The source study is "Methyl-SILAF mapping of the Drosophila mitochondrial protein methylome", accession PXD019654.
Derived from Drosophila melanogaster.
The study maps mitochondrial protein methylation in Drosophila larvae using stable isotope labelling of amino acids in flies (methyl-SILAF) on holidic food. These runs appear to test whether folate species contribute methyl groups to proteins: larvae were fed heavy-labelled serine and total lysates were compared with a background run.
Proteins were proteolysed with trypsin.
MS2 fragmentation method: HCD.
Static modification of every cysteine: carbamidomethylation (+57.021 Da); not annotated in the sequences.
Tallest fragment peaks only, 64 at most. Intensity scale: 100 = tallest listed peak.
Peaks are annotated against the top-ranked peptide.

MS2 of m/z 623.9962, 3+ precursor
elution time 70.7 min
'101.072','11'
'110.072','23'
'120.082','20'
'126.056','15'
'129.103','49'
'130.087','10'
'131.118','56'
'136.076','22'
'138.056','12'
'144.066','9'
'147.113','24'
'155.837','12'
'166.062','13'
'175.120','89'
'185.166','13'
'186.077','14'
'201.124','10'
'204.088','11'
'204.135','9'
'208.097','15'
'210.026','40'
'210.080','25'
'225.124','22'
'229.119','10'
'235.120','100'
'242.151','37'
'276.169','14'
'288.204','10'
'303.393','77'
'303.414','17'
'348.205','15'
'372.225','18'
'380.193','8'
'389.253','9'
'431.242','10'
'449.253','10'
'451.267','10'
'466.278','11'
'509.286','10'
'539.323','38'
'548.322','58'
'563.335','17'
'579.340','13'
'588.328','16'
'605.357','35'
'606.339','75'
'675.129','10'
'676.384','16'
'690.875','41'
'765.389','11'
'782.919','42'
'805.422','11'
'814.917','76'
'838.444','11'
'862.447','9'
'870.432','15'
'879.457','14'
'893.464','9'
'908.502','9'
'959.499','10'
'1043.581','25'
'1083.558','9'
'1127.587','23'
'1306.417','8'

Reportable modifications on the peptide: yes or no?
Yes, modified as follows: oxidation on M4.

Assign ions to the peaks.
175.120 [y1 +R] | 451.267 [y3 +LY] | 548.322 [y4 +P] | 676.384 [y5 +Q] | 805.422 [y6 +E] | 862.447 [y7 +G] | 959.499 [y8 +P] | 1127.587 [y10 +PA] | 690.875 [y12²⁺ +PR] | 814.917 [y14²⁺ +TM(ox)] | 242.151 [b2 +LQ] | 782.919 [y14-CH4SO²⁺] | 870.432 [y15-NH3²⁺] | 225.124 [b2-NH3] | 893.464 [b8-H2O] | 101.072 [Q immonium] | 136.076 [Y immonium]

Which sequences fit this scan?
LQTM(ox)PRPAPGEQPLYR - 99%

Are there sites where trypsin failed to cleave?
Count: 0.